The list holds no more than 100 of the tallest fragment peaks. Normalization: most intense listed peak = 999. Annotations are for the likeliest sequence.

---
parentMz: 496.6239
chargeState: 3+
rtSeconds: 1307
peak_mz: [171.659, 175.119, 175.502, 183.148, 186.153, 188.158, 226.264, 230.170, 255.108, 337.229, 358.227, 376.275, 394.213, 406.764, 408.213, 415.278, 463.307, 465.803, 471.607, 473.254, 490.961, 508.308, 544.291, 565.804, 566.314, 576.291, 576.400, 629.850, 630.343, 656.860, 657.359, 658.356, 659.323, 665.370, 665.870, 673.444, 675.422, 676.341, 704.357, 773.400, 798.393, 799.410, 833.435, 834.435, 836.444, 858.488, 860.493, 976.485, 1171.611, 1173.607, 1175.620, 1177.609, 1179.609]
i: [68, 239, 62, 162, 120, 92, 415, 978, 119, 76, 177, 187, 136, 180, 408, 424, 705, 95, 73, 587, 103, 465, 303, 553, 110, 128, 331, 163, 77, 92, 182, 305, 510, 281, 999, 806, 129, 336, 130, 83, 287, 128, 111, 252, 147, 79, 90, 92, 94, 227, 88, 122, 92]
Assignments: {"y1 +K[+229.1629]": 376.275, "y2 +S": 463.307, "y4 +PL": 673.444, "y4^2+": 337.229, "y5^2+ +R": 415.278, "y7^2+ +AD": 508.308, "b1 +[+229.1629]-Q": 358.227, "b2 +D": 473.254, "b3 +A": 544.291, "b4 +D": 659.323, "b5^2+ +R": 408.213, "y5-17^2+": 406.764, "b5-17": 798.393, "cleaved tag": 230.170}
Peptide candidates:
1. [+229.1629]-QDADRPLSK[+229.1629] (high)
Mods: a TMT 6/10/11-plex tag on the N-terminus and a TMT 6/10/11-plex tag on K9 | Precursor mass error: -0.7 ppm | From protein: Centrosomal protein of 170 kDa (CEP170, Q5SW79) | Measured neutral mass: 1486.850 Da

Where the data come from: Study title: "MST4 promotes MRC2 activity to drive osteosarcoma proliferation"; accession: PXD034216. The biological source of the sample is Homo sapiens. Cell pellets lysed in SDT buffer, FASP trypsin digestion, TMT 6-plex labelling, high-pH reverse-phase fractionation, nanoLC C18 separation, Orbitrap data-dependent top10 HCD acquisition in positive mode. The proteins had been digested by trypsin. Mass spectrometer Orbitrap Fusion, fragmentation HCD.